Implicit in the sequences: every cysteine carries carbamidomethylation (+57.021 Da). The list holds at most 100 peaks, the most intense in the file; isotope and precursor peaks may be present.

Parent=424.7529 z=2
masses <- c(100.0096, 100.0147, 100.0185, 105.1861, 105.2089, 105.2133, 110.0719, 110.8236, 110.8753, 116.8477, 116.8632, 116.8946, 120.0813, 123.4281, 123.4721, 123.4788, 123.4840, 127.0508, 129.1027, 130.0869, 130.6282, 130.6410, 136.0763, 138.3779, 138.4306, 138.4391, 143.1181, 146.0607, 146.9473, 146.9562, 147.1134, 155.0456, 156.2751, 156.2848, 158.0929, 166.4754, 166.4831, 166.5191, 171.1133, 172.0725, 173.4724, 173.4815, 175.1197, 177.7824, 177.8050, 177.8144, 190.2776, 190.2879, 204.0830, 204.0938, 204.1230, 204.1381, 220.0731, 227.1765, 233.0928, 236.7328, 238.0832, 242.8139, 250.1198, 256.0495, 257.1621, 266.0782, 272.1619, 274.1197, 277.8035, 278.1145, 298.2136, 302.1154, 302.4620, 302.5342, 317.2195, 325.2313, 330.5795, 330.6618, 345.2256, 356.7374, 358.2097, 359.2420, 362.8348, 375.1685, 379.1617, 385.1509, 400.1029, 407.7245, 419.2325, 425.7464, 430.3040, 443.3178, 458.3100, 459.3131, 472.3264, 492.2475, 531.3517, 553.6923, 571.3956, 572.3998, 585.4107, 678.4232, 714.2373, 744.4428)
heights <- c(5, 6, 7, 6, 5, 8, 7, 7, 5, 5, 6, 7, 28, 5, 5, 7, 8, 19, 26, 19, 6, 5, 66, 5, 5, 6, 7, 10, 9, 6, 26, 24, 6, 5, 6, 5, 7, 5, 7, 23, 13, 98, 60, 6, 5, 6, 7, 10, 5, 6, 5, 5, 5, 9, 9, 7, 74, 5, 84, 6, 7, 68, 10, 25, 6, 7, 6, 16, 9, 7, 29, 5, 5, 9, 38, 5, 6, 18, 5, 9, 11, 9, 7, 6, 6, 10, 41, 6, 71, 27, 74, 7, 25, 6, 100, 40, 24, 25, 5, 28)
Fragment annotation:
y5+	571.40
a2+	250.12
y4+	458.31
immonium Y	136.08
y1+	175.12
y5+ 13C	572.40
y3+	345.23
y4+ 13C	459.31
b2+	278.11
y2-NH3+	257.16
y1-NH3+	158.09
int LLA	298.21
Candidates:
  NYLLAVR | good
Chemical formula: C39H65N11O10
Monoisotopic mass: 847.4916 Da
Backbone bonds with an ion: 4 of 6
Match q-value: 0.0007
Protein match: HD domain protein (DVU_2903, Q727F2)
Taxon: Nitratidesulfovibrio vulgaris
Measured neutral mass: 847.491 Da
Stretches of unproven order: N1-Y2, A5-V6

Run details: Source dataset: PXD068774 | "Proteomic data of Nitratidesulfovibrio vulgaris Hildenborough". The biological material was derived from Nitratidesulfovibrio vulgaris str. Hildenborough. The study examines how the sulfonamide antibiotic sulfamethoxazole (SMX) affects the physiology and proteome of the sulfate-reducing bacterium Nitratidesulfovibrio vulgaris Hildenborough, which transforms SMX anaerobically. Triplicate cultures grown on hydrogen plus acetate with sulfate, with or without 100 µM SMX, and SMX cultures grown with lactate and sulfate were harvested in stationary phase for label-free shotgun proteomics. Conditions of this sample: strain: Hildenborough DSM 644; material: whole cell pellet; treatment: no sulfamethoxazole; dose: 0 µM; medium: hydrogen, acetate, sulfate; time: day 31, late stationary phase; extract: tryptic digest of crude extract. Digestion protease: trypsin. The mass spectrometer used was Orbitrap Fusion, with HCD as the fragmentation method.